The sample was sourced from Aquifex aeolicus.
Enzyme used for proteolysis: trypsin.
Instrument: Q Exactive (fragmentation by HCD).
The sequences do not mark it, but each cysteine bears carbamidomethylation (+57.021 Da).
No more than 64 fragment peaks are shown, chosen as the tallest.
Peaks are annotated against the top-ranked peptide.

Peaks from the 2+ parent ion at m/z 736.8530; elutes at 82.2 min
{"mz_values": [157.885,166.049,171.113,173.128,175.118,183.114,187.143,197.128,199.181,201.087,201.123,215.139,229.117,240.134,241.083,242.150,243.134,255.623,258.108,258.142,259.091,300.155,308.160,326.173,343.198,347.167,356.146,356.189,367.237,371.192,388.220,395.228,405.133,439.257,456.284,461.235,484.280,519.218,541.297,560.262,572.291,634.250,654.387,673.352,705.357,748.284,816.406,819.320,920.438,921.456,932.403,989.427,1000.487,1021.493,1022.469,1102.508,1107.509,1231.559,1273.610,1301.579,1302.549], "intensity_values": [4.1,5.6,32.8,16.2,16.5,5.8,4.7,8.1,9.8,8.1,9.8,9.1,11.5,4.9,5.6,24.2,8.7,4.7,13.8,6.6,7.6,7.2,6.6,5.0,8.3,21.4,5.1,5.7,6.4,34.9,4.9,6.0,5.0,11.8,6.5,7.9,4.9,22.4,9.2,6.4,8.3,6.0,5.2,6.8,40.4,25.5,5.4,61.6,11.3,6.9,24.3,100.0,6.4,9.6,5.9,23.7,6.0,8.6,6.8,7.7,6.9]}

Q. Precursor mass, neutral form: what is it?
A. A neutral mass of 1471.691 Da follows from (m/z − 1.00728) × 2.

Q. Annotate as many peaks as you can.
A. 175.118: y1 +R | 347.167: y3 +GD | 519.218: y5 +GD | 634.250: y6 +D | 748.284: y7 +N | 819.320: y8 +A | 932.403: y9 +I | 989.427: y10 +G | 1102.508: y11 +L | 1231.559: y12 +E | 171.113: b2 +LG | 242.150: b3 +A | 371.192: b4 +E | 484.280: b5 +L | 541.297: b6 +G | 654.387: b7 +I | 343.198: a4 | 456.284: a5 | 201.087: int(AE) | 215.139: int(EL-CO) | 243.134: int(EL) | 258.108: int(GAE) | 300.155: int(ELG)

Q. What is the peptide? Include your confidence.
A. LGAELGIANDGDGDR
Confidence in the match: secure, 99%
Not ruled out: none

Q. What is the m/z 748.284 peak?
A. m/z 748.284 is due to y7, that is, the last 7 residues (NDGDGDR), charge 1+.

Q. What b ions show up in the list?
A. b2, b3, b4, b5, b6 and b7.